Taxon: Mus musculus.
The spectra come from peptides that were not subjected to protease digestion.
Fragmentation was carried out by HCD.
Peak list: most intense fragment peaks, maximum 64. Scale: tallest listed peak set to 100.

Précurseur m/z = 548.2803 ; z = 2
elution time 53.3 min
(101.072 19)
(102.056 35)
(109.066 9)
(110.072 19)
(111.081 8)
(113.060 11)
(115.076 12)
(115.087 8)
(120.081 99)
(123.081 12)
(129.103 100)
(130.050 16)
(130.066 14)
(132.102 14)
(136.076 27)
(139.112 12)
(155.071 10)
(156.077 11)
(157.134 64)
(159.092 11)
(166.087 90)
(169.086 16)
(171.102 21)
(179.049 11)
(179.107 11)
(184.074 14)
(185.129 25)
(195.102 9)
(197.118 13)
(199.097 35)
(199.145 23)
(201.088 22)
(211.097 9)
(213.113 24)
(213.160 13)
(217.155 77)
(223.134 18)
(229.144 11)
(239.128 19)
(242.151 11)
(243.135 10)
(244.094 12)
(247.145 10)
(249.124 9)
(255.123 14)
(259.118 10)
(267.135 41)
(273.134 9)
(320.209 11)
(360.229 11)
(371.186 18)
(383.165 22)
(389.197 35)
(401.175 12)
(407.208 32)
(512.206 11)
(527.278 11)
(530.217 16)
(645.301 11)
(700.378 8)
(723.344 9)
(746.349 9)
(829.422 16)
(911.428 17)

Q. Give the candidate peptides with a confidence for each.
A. ALKSWNETF
Certainty: 95%

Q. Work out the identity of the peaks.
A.
166.087	y1
267.135	y2
911.428	y7
185.129	b2
700.378	b6
829.422	b7
249.124	y2-H2O
157.134	a2
102.056	immonium E
120.081	immonium F
159.092	immonium W

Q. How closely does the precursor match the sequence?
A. Calculated m/z 548.2771 implies an error of +5.8 ppm.